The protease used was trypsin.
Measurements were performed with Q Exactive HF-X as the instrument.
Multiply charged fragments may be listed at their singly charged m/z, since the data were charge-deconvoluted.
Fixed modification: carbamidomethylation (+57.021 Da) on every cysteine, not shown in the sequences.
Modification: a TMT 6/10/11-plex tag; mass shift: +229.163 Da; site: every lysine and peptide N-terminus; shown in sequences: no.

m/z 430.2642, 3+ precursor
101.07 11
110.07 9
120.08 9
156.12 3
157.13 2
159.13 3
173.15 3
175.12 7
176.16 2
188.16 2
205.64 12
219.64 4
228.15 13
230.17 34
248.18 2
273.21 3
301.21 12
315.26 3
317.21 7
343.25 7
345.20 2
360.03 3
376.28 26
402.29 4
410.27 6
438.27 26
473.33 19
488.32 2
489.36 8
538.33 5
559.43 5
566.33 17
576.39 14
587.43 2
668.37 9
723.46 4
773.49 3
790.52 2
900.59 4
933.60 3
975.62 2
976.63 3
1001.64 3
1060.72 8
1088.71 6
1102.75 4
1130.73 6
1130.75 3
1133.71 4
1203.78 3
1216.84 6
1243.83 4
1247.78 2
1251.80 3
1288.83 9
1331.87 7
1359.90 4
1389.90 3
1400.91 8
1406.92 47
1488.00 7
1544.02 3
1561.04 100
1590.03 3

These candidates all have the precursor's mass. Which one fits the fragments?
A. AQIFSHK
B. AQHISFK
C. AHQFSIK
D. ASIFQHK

(C)
b and y ions with a match: 2 for A, 4 for B, 8 for C and 2 for D.

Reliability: near certain, 98%
Fragment assignments: imm Q = 101.07, imm H = 110.07, imm F = 120.08, b(2)++ = 219.64, whole tag = 230.17, a(1) = 273.21, b(1) = 301.21, y(1) = 376.28, a(2) = 410.27, b(2) = 438.27, y(2) = 489.36, a(3) = 538.33, b(3) = 566.33, y(3) = 576.39, y(4) = 723.46